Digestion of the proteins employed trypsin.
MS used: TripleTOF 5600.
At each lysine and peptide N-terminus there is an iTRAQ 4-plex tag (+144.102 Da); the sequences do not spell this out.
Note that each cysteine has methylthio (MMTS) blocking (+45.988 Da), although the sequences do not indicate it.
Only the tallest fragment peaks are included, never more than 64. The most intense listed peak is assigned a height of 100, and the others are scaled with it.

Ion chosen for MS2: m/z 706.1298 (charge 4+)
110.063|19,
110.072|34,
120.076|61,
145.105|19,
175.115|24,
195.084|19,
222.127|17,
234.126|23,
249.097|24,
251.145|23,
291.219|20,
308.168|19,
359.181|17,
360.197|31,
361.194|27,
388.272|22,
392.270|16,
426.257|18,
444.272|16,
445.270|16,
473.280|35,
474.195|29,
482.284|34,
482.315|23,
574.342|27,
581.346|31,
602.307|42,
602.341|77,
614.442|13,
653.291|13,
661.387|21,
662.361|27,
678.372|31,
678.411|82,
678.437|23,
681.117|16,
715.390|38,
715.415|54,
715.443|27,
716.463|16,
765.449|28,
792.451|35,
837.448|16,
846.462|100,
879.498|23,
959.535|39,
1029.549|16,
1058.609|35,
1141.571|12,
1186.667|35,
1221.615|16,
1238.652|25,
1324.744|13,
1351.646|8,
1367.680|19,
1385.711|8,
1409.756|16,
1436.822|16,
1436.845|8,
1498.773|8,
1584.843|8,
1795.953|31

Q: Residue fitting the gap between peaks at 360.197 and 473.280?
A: The interval measures 113.083 and matches leucine or isoleucine (L/I), residue mass 113.084.

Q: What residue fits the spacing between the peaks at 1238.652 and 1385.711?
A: Taking the difference yields 147.059, in agreement with phenylalanine (F), residue mass 147.068.

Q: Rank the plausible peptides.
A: SQLELMLVQHIFPDFNSPVGHLR (0.99)

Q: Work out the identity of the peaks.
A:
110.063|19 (unknown),
110.072|34 (imm(H)),
120.076|61 (unknown),
145.105|19 (unknown),
175.115|24 (unknown),
195.084|19 (unknown),
222.127|17 (unknown),
234.126|23 (unknown),
249.097|24 (unknown),
251.145|23 (unknown),
291.219|20 (unknown),
308.168|19 (unknown),
359.181|17 (unknown),
360.197|31 (b2),
361.194|27 (unknown),
388.272|22 (unknown),
392.270|16 (unknown),
426.257|18 (unknown),
444.272|16 (unknown),
445.270|16 (unknown),
473.280|35 (b3),
474.195|29 (unknown),
482.284|34 (y4),
482.315|23 (unknown),
574.342|27 (unknown),
581.346|31 (y5),
602.307|42 (unknown),
602.341|77 (unknown),
614.442|13 (unknown),
653.291|13 (unknown),
661.387|21 (y6-NH3),
662.361|27 (b10++),
678.372|31 (unknown),
678.411|82 (y6),
678.437|23 (unknown),
681.117|16 (unknown),
715.390|38 (unknown),
715.415|54 (b5),
715.443|27 (unknown),
716.463|16 (unknown),
765.449|28 (y7),
792.451|35 (b12++),
837.448|16 (unknown),
846.462|100 (b6),
879.498|23 (unknown),
959.535|39 (b7),
1029.549|16 (unknown),
1058.609|35 (b8),
1141.571|12 (y10),
1186.667|35 (b9),
1221.615|16 (y11-NH3),
1238.652|25 (y11),
1324.744|13 (unknown),
1351.646|8 (unknown),
1367.680|19 (y12-H2O),
1385.711|8 (y12),
1409.756|16 (unknown),
1436.822|16 (b11),
1436.845|8 (unknown),
1498.773|8 (y13),
1584.843|8 (unknown),
1795.953|31 (b14)

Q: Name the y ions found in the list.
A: y4, y5, y6, y7, y10, y11, y12 and y13.

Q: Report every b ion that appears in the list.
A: b2, b3, b5, b6, b7, b8, b9, b10, b11, b12 and b14.